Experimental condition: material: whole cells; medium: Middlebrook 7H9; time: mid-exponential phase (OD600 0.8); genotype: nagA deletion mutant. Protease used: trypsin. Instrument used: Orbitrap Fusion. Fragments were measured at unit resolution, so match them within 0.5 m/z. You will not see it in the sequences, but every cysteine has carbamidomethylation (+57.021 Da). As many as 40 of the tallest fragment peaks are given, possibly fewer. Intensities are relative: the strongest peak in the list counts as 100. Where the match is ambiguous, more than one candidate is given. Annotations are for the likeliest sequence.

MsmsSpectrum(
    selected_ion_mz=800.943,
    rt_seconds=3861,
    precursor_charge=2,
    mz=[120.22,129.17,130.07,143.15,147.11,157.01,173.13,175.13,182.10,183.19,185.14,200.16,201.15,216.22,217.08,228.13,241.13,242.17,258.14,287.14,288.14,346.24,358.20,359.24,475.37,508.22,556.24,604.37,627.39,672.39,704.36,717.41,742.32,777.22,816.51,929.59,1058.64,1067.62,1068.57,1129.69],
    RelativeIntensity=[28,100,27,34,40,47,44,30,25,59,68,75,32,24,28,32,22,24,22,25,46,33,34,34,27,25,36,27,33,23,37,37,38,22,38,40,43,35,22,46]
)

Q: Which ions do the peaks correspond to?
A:
129.17: y1-H2O
185.14: b2
157.01: a2
1129.69: y10
1058.64: y9
929.59: y8
147.11: y1
816.51: y7
717.41: y6
346.24: y3
475.37: y4
604.37: y5
672.39: b7
258.14: a3 or y2-NH3

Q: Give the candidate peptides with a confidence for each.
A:
  IATDAAELVLEEAKK (confident)

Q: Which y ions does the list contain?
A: y1, y3, y4, y5, y6, y7, y8, y9 and y10.

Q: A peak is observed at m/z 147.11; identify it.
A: m/z 147.11 = y1; the last residue (K), charge 1+.

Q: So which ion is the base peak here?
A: The peak at m/z 129.17 is y1-H2O: the last residue (K), charge 1+ after loss of water.